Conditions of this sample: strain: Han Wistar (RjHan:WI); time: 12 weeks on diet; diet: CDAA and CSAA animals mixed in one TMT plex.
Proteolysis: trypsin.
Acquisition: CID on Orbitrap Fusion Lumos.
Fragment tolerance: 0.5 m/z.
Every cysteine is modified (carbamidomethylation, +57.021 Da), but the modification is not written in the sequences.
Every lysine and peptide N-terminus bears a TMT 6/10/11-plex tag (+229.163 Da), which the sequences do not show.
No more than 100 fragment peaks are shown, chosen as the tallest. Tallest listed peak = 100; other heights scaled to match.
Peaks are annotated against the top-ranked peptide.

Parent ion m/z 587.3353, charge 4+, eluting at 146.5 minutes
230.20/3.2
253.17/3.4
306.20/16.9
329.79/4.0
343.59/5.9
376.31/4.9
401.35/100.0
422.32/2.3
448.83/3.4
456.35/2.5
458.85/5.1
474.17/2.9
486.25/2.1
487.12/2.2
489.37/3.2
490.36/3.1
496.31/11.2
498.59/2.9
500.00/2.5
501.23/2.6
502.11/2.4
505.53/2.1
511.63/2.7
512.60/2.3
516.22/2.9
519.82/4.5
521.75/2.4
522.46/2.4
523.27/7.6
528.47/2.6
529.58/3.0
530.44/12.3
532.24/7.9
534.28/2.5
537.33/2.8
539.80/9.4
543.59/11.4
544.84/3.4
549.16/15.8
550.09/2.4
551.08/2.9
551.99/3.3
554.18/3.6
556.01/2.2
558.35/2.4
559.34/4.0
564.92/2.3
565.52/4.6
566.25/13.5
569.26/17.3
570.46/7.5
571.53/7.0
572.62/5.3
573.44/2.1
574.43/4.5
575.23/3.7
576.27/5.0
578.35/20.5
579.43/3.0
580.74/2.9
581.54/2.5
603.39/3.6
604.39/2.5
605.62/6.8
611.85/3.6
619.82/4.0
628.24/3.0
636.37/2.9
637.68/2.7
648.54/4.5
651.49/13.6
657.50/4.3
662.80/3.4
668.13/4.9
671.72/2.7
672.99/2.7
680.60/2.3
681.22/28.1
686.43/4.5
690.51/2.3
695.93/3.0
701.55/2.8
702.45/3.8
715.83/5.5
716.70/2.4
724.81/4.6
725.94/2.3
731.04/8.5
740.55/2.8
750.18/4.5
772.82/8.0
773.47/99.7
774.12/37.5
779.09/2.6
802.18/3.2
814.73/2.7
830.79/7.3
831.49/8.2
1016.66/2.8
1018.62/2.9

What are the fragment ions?
306.20: y2
401.35: y6²⁺
530.44: b5²⁺
532.24: y4
651.49: b7²⁺
681.22: b13³⁺
686.43: b2
773.47: b9²⁺

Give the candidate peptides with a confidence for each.
KVPLYLEEDIRPEMR (confidence 99%)

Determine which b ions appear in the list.
b2, b5, b7, b9 and b13.

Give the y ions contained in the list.
y2, y4 and y6.